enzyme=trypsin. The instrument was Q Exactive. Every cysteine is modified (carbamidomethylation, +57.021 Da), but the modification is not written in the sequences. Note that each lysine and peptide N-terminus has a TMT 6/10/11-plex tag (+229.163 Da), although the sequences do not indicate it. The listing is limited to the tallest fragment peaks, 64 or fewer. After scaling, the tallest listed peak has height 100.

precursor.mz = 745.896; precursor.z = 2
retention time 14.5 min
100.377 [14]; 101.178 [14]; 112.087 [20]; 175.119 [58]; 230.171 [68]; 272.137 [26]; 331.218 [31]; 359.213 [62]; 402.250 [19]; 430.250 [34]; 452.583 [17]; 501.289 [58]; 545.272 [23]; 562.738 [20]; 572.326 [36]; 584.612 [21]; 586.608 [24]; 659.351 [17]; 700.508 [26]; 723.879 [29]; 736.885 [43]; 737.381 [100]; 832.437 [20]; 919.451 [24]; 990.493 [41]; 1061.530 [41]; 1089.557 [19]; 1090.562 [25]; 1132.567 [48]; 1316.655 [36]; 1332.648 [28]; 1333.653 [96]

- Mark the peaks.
  737.381 precursor-NH3 2+
230.171 intact tag
359.213 b1
175.119 y1
501.289 b3
1132.567 y11
736.885 precursor-H2O 2+
990.493 y9
1061.530 y10
572.326 b4
1316.655 b11
430.250 b2
331.218 a1
272.137 y2-NH3
1090.562 b9 13C
919.451 y8
112.087 imm R-NH3
832.437 y7
1089.557 b9
402.250 y3
659.351 b5

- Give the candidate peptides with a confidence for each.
  EAAASNTNTLNR
How sure: probable

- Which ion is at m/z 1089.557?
  m/z 1089.557 is labelled b9, which refers to the first 9 residues (EAAASNTNT), charge 1+.

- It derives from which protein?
  Voltage-dependent calcium channel gamma-8 subunit (Cacng8, Q8VHW2), residues 407 to 418.

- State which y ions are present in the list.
  y1, y3, y7, y8, y9, y10 and y11.

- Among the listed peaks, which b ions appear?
  b1, b2, b3, b4, b5, b9 and b11.